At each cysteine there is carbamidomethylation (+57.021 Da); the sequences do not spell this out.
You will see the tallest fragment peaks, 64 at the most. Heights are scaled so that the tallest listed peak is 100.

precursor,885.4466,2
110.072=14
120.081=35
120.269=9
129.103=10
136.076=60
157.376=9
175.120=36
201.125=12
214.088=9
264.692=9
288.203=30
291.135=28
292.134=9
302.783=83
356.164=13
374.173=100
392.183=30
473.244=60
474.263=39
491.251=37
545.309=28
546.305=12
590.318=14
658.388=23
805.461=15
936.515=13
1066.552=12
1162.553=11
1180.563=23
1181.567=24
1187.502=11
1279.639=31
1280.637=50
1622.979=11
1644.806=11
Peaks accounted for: 175.120: y1 | 288.203: y2 | 474.263: y4 | 545.309: y5 | 658.388: y6 | 805.461: y7 | 936.515: y8 | 1180.563: y10 | 1279.639: y11 | 291.135: b2 | 392.183: b3 | 491.251: b4 | 590.318: b5 | 1162.553: y10-H2O | 374.173: b3-H2O | 473.244: b4-H2O | 201.125: int TV | 120.081: F immonium | 136.076: Y immonium | 1181.567: y10 isotope
Peptide call: [Formyl]-VYTVVDEMFLAGEIR - 90%
Elemental formula: C80H124N18O25S
Precursor error: +4.6 ppm
Explained intensity: 70%
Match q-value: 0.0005
Neutral mass: 1768.879 Da

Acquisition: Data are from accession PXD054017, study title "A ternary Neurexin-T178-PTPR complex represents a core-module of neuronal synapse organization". Organisms in this study: Mus musculus and Rattus norvegicus. Digestion protease: trypsin. Method used for fragmentation: HCD.